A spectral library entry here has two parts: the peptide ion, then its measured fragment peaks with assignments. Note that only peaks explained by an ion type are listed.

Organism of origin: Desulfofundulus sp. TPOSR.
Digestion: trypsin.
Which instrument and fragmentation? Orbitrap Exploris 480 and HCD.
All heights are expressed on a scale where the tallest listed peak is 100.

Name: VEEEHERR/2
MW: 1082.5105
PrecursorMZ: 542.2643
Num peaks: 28
110.072 20 imm H
112.087 11 imm R-NH3
175.119 59 y1
201.124 26 a2
229.119 27 b2
290.657 7 y4-NH3^2
299.167 47 y4^2
314.195 8 y2-NH3
331.222 50 y2
358.163 9 b3
363.688 32 y5^2
419.205 15 y6-H2O^2
419.695 18 y6-NH3^2
428.209 97 y6^2
443.240 8 y3-NH3
484.217 21 y7-NH3^2
487.199 7 b4
492.728 25 y7^2
533.262 34 precursor-H2O^2
533.751 100 precursor-NH3^2
580.298 17 y4-NH3
597.324 12 y4
624.270 14 b5
709.329 9 y5-NH3
753.307 36 b6
837.398 7 y6-H2O
838.379 23 y6-NH3
967.422 13 y7-NH3
Reliability: 99%

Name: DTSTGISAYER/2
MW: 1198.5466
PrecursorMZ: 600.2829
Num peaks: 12
102.056 31 imm E
175.120 11 y1
189.088 36 a2
199.072 15 b2-H2O
217.083 24 b2
286.105 17 b3-H2O
387.151 10 b4-H2O
625.296 100 y5
738.383 26 y6
795.404 75 y7
896.450 36 y8
983.483 43 y9
Reliability: 99%

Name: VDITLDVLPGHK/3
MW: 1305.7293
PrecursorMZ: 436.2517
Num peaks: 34
110.072 15 imm H
129.103 5 y1-H2O
147.114 4 y1
185.165 13 VL-CO internal
187.109 15 a2
187.144 27 IT-CO internal
195.089 3 GH internal
197.129 6 IT-H2O internal
201.125 25 DI-CO internal
213.160 5 VL internal
215.103 15 b2
215.140 18 IT internal
219.628 7 y4^2
229.119 13 DI internal
266.163 5 y2-H2O
284.172 10 y2
292.143 12 PGH internal
312.157 8 DIT-H2O internal
328.188 9 b3
330.166 21 DIT internal
341.194 7 y3
411.225 6 b4-H2O
420.237 12 y4-H2O
429.235 10 b4
438.247 100 y4
439.757 5 y8^2
542.316 5 b5
551.331 18 y5
639.339 6 b6-H2O
650.403 11 y6
657.345 13 b6
765.430 32 y7
878.507 16 y8
979.561 15 y9
Reliability: 99%

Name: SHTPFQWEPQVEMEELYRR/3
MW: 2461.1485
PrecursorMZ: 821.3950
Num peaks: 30
110.072 5 imm H
120.082 3 imm F
159.093 2 imm W
175.120 9 y1
197.106 3 a2
225.099 54 b2
239.114 4 HT internal
308.137 5 b3-H2O
326.147 33 b3
373.190 3 PFQ internal
498.748 2 y7^2
688.309 3 PFQWE internal
713.011 4 y16^3
716.857 2 y11-NH3^2
725.364 18 y11^2
736.409 1 y5
746.695 3 y17^3
747.025 4 y17^3 13C
789.880 5 y12^2
815.398 15 precursor-H2O^3
882.928 10 y13^2
938.439 4 y14-NH3^2
946.956 8 y14^2
1020.484 8 y15^2
1060.506 5 y16-NH3^2
1069.024 100 y16^2
1110.544 11 y17-H2O^2
1119.547 28 y17^2
1432.685 3 y11-NH3
1449.709 3 y11
Reliability: 99%

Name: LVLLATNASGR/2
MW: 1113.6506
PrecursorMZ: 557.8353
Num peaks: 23
157.134 3 LA-CO internal
175.120 5 y1
185.131 13 LA internal
185.165 57 a2
199.181 19 LL-CO internal
213.161 68 b2
227.177 15 LL internal
298.214 47 LLA internal
319.175 3 y3
326.245 29 b3
390.210 6 y4
397.281 5 VLLA internal
439.326 3 b4
442.753 3 y9-H2O^2
504.255 13 y5
605.303 45 y6
658.327 6 y7-H2O
676.340 100 y7
771.418 5 y8-H2O
789.424 69 y8
884.502 3 y9-H2O
902.509 79 y9
1001.578 5 y10
Reliability: 99%

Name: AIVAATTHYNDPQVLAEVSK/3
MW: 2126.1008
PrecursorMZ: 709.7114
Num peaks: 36
110.072 12 imm H
129.103 17 y1-H2O
136.077 12 imm Y
143.119 9 VA-CO internal
147.114 8 y1
157.134 100 a2
171.114 6 VA internal
185.129 68 b2
226.121 7 PQ internal
234.146 17 y2
284.198 24 b3
314.173 5 LAE internal
333.216 9 y3
355.237 6 b4
462.258 10 y4
485.783 13 y9^2
533.295 22 y5
646.384 28 y6
741.880 6 y13-NH3^2
745.457 18 y7
750.378 14 y13^2
800.909 7 y14^2
801.407 9 y14^2 13C
851.430 7 y15^2
878.445 7 y16-NH3^2
886.950 14 y16^2
913.968 5 y17-NH3^2
922.473 32 y17^2
922.969 42 y17^2 13C
963.009 6 y18-H2O^2
963.504 10 y18-NH3^2
970.562 32 y9
972.000 38 y18^2
1085.590 6 y10
1157.562 11 b11
1362.703 11 y12
Reliability: 99%